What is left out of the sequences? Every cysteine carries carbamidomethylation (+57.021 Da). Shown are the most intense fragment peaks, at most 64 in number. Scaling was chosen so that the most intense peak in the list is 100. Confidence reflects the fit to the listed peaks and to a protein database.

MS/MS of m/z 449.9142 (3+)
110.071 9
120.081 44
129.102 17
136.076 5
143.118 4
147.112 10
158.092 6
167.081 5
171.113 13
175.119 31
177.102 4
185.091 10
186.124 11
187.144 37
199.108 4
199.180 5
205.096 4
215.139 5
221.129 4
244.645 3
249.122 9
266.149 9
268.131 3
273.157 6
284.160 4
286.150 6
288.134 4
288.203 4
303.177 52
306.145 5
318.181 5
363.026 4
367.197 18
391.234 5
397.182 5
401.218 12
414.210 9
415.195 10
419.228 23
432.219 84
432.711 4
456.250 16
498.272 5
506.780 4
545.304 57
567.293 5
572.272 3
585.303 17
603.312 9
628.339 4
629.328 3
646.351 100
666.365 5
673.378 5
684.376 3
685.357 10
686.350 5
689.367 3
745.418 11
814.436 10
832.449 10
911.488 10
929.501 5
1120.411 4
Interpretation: LGFTPSVTIEQR - near certain, 99%
Mods: none
Calculated mass: 1346.7194 Da
Precursor error: +1.0 ppm
Bond coverage: 10 of 11
Protein: Transformation/transcription domain-associated protein (TRRAP, Q9Y4A5)
Residues: 1992-2003
Precursor neutral mass: 1346.721 Da
What each peak is: 120.08 imm. F; 143.12 a2; 158.09 y1-NH3; 167.08 PS-H2O internal; 171.11 b2; 175.12 y1; 177.10 GF-CO internal; 185.09 PS internal; 187.14 TI-CO internal; 199.11 TP internal; 205.10 GF internal; 215.14 TI internal; 221.13 FT-CO internal; 249.12 FT internal; 266.15 PSV-H2O internal; 273.16 y4(2+); 284.16 PSV internal; 286.15 y2-NH3; 288.13 GFT-H2O internal; 303.18 y2; 306.15 GFT internal; 318.18 b3; 391.23 a4; 401.22 b4-H2O; 414.21 y3-H2O; 415.20 y3-NH3; 419.23 b4; 432.22 y3; 456.25 y8-H2O(2+); 498.27 b5-H2O; 506.78 y9-H2O(2+); 545.30 y4; 585.30 b6-H2O; 603.31 b6; 628.34 y5-H2O; 629.33 y5-NH3; 646.35 y5; 684.38 b7-H2O; 745.42 y6; 814.44 y7-H2O; 832.45 y7; 911.49 y8-H2O; 929.50 y8

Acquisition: The origin of the sample is Homo sapiens. The sample was digested using trypsin. Spectra were acquired by HCD fragmentation.